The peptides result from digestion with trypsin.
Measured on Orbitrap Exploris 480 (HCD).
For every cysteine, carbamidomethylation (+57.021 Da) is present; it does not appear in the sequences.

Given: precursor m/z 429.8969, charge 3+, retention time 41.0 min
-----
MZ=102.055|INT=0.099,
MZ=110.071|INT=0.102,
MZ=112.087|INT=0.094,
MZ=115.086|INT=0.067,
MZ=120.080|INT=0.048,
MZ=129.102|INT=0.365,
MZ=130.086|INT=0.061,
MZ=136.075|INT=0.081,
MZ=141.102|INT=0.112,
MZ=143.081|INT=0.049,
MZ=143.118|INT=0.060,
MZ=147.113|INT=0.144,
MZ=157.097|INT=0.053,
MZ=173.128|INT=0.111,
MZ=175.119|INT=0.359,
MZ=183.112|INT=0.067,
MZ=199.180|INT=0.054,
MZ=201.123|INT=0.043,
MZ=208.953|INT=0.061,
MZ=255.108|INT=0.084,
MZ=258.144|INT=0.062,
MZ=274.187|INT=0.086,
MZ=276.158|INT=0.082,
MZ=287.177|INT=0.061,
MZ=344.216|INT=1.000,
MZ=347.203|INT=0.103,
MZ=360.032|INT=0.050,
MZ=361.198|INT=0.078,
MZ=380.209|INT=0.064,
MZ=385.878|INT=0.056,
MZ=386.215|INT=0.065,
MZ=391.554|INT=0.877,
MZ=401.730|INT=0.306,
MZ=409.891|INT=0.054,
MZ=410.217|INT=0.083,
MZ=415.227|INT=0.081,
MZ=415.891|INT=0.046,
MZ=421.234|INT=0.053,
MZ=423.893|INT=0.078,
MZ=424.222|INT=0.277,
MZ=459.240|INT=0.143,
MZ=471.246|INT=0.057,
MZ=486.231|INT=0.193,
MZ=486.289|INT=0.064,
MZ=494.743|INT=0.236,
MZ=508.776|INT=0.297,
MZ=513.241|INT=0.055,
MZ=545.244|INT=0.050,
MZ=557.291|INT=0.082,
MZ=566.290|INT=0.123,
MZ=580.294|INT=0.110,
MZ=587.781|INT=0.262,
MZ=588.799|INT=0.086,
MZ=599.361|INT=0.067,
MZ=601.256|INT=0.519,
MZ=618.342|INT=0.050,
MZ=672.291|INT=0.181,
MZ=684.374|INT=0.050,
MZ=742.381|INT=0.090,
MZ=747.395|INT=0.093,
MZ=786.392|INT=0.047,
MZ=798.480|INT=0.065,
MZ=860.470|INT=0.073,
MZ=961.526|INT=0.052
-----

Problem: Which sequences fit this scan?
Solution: DRVDDALRATR
Confidence: firm, 99%

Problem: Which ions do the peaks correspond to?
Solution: imm. R-NH3 112.087; y1 175.119; b2-NH3 255.108; y6^2+ 344.216; y3 347.203; y10^3+ 391.554; y7^2+ 401.730; precursor-H2O^3+ 423.893; precursor-NH3^3+ 424.222; y8^2+ 459.240; b8^2+ 471.246; b4 486.231; y9^2+ 508.776; b10^2+ 557.291; y5-NH3 599.361; b5 601.256; b6 672.291